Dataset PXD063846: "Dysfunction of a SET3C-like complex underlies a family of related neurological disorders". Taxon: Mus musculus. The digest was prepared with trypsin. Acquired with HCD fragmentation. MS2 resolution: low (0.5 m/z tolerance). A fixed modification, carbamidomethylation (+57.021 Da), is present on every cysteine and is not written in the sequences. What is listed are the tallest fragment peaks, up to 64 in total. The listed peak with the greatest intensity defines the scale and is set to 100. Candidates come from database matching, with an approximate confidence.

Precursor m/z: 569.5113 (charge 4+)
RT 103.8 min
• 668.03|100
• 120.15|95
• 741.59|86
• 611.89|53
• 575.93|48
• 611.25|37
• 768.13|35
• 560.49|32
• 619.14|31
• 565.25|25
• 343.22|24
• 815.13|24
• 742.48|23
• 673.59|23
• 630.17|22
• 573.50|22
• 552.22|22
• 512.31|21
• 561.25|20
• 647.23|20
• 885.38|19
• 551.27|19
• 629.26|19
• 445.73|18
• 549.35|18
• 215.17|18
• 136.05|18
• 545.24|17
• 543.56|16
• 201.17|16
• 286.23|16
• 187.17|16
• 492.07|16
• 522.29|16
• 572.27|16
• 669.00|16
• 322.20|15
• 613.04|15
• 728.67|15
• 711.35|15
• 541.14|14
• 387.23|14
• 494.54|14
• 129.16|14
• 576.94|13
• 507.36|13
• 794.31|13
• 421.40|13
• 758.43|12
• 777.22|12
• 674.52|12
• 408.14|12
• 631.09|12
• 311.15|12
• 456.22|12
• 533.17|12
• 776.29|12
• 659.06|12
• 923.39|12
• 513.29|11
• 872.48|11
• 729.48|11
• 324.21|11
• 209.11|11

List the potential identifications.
{"QQM[Oxidation]QDFFLAHKDEEW[Trp->Kynurenin]FR": "90%"}

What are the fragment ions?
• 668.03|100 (y10²⁺)
• 120.15|95 (F immonium)
• 741.59|86 (y11²⁺)
• 611.89|53 (unknown)
• 575.93|48 (y8²⁺)
• 611.25|37 (y9²⁺)
• 768.13|35 (unknown)
• 560.49|32 (unknown)
• 619.14|31 (unknown)
• 565.25|25 (parent-H2O⁴⁺)
• 343.22|24 (unknown)
• 815.13|24 (y12²⁺)
• 742.48|23 (unknown)
• 673.59|23 (unknown)
• 630.17|22 (unknown)
• 573.50|22 (unknown)
• 552.22|22 (unknown)
• 512.31|21 (y3)
• 561.25|20 (unknown)
• 647.23|20 (b5)
• 885.38|19 (y6)
• 551.27|19 (unknown)
• 629.26|19 (b5-H2O)
• 445.73|18 (unknown)
• 549.35|18 (unknown)
• 215.17|18 (unknown)
• 136.05|18 (unknown)
• 545.24|17 (unknown)
• 543.56|16 (unknown)
• 201.17|16 (unknown)
• 286.23|16 (unknown)
• 187.17|16 (unknown)
• 492.07|16 (unknown)
• 522.29|16 (unknown)
• 572.27|16 (unknown)
• 669.00|16 (unknown)
• 322.20|15 (y2)
• 613.04|15 (unknown)
• 728.67|15 (unknown)
• 711.35|15 (unknown)
• 541.14|14 (unknown)
• 387.23|14 (unknown)
• 494.54|14 (unknown)
• 129.16|14 (unknown)
• 576.94|13 (unknown)
• 507.36|13 (y7²⁺)
• 794.31|13 (b6)
• 421.40|13 (unknown)
• 758.43|12 (unknown)
• 777.22|12 (unknown)
• 674.52|12 (unknown)
• 408.14|12 (unknown)
• 631.09|12 (unknown)
• 311.15|12 (unknown)
• 456.22|12 (unknown)
• 533.17|12 (unknown)
• 776.29|12 (b6-H2O)
• 659.06|12 (unknown)
• 923.39|12 (b7-H2O)
• 513.29|11 (unknown)
• 872.48|11 (y13²⁺)
• 729.48|11 (unknown)
• 324.21|11 (unknown)
• 209.11|11 (unknown)

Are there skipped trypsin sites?
Missed cleavage count: 1; located after K11.